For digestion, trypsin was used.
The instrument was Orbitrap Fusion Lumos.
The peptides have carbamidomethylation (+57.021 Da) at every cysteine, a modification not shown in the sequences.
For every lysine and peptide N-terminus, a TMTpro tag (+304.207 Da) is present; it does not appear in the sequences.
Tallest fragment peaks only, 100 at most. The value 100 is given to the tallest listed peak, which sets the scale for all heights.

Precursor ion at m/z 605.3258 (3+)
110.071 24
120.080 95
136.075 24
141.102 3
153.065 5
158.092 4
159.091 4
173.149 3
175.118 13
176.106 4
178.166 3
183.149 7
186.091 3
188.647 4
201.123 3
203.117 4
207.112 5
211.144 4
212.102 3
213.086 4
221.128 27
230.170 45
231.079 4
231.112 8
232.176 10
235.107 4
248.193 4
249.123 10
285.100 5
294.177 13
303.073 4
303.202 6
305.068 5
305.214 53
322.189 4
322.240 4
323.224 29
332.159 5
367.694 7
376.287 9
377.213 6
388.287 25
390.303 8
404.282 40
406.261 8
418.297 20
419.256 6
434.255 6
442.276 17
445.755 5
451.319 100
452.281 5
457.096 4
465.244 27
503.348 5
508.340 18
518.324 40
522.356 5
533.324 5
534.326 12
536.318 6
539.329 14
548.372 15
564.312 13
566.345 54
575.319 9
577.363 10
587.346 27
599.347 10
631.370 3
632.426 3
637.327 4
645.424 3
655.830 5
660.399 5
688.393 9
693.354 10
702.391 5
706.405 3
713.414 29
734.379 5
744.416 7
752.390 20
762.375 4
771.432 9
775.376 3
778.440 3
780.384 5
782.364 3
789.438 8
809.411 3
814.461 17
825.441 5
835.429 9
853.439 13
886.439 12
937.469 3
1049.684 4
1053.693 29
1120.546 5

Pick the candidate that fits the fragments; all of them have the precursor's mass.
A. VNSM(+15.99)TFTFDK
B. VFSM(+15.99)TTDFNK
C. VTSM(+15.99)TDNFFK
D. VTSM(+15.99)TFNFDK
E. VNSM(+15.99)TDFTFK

Choice A, VNSM(+15.99)TFTFDK. The counts of b and y ions that match are 8 for A, 2 for B, 2 for C, 4 for D and 5 for E.

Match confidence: almost certain
Fragment matches:
imm F: 120.08
tag ion: 305.21
a1+: 376.29
b1+: 404.28
y1+: 451.32
b2+: 518.32
y2+: 566.35
a3+: 577.36
b3-H2O+: 587.35
b4-CH4SO+: 688.39
y3+: 713.41
b4-H2O+: 734.38
b4+: 752.39
b5-CH4SO+: 789.44
y4+: 814.46
a5+: 825.44
b5-H2O+: 835.43
b5+: 853.44